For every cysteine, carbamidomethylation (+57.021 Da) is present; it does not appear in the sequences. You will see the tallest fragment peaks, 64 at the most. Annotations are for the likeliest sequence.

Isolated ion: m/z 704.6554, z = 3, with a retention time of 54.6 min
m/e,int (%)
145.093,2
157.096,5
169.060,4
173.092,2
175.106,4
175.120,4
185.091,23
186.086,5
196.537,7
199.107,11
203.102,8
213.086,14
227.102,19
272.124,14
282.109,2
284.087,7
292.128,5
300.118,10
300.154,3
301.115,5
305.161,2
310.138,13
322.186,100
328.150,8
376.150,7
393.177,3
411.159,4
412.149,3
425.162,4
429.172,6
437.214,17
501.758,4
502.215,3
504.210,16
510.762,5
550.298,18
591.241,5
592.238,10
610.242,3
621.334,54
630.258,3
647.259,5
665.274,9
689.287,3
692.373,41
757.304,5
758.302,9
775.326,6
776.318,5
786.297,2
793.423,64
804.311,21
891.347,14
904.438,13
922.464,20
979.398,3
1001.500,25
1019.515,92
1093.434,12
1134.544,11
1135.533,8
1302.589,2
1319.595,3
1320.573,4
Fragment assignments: 175.120 [y1 +R], 322.186 [y2 +F], 437.214 [y3 +D], 550.298 [y4 +L], 621.334 [y5 +A], 692.373 [y6 +A], 793.423 [y7 +T], 922.464 [y8 +E], 1019.515 [y9 +P], 1134.544 [y10 +D], 203.102 [b2 +TT], 502.215 [b5 +SPD], 665.274 [b6 +Y], 1093.434 [b10], 305.161 [y2-NH3], 1001.500 [y9-H2O], 1302.589 [y12-NH3], 185.091 [b2-H2O], 272.124 [b3-H2O], 647.259 [b6-H2O], 775.326 [b7-H2O], 776.318 [b7-NH3], 175.106 [a2], 173.092 [internal TA], 186.086 [internal QG], 199.107 [internal PE-CO], 213.086 [internal PD], 227.102 [internal PE], 282.109 [internal SPD-H2O], 292.128 [internal YQ], 300.118 [internal SPD], 300.154 [internal ALD], 301.115 [internal GQD], 310.138 [internal PET-H2O], 328.150 [internal PET], 376.150 [internal PDY], 429.172 [internal QGQD], 504.210 [internal PDYQ], 689.287 [internal PDYQGQ]
Best candidate: TTSPDYQGQDPETAALDFR
Probability correct: 99%
Modifications: none | Theoretical neutral mass: 2110.9443 Da | Bond coverage: 13 of 18 | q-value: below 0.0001 | Protein: fructose-2,6-bisphosphate 2-phosphatase (SMACR_08713, A0A8S8ZIY7) | Taxon: Sordaria macrospora | Neutral mass: 2110.944 Da

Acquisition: Origin (species): Sordaria macrospora. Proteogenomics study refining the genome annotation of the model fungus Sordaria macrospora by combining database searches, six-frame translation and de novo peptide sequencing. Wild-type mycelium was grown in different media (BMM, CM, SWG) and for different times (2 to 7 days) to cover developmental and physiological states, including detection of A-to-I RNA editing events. The digesting enzyme was trypsin.